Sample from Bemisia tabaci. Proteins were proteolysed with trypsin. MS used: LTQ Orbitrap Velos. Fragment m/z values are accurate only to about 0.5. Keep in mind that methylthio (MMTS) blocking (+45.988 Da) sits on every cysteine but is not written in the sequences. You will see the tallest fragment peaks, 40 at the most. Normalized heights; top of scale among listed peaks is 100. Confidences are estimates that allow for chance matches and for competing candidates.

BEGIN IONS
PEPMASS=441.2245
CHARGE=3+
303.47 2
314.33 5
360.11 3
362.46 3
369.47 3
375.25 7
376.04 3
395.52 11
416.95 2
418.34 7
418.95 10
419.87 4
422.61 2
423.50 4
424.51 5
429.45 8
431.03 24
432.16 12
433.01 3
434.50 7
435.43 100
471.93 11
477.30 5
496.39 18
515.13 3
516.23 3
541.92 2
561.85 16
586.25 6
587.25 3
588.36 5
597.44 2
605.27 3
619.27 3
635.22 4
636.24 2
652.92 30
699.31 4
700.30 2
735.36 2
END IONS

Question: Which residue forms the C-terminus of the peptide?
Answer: It is lysine (K).

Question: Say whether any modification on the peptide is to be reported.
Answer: No, none to report.

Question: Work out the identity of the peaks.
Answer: 395.52 y7++; 431.03 y8++; 435.43 prec-H2O+++; 471.93 b9-H2O++; 477.30 y4; 496.39 y9++; 516.23 b5-NH3; 561.85 y10++; 605.27 y5

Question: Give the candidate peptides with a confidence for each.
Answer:
- QAMMAALKDQSK (0.99)

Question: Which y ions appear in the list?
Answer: y4, y5, y7, y8, y9 and y10.